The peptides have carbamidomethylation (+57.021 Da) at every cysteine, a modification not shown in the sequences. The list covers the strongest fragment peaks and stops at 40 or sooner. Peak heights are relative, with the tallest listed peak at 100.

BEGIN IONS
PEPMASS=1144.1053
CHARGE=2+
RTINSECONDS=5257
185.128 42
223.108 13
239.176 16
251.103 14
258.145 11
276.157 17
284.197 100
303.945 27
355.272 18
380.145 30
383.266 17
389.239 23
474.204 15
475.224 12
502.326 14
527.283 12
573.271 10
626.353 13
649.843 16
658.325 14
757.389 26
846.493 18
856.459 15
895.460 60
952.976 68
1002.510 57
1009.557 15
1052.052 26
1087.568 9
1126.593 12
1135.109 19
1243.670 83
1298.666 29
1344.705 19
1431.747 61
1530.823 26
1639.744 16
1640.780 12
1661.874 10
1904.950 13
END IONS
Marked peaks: y_2 at 276.157, y_3 at 389.239, y_4 at 502.326, y_8 at 846.493, y_9 at 1009.557, y_11 at 1243.670, y_12 at 1344.705, y_13 at 1431.747, y_14 at 1530.823, y_15 at 1661.874, y_17++ at 895.460, y_18 at 1904.950, y_18++ at 952.976, y_19++ at 1002.510, y_20++ at 1052.052, y_21++ at 1087.568, b_2 at 185.128, b_3 at 284.197, b_4 at 383.266, b_7 at 626.353, b_8 at 757.389, b_9 at 856.459, y_2-H2O at 258.145, a_4 at 355.272, p-H2O++ at 1135.109, internal YS-CO at 223.108, internal YS at 251.103
Best match: LAVVN[Deamidated]GAMVSTPHYSSGLLIEK
Certainty: near certain
Molecular formula: C102H167N25O32S
Precursor mass error: +1.3 ppm
Intensity explained: 79%
Bonds covered: 15 of 21
Source protein: Mucin-2 (Muc2, Q80Z19)
Precursor neutral mass: 2286.196 Da
Order not fixed by the main ion series: G6-A7, P12-H13, S15-L18, E21-K22

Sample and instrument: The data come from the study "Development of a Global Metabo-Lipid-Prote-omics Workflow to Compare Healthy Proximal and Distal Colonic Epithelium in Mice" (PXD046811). This sample is of Mus musculus origin. Recorded for this sample: genotype: wild type; health: healthy. Peptides were produced with trypsin as the protease. Instrument: Q Exactive HF-X (fragmentation by HCD).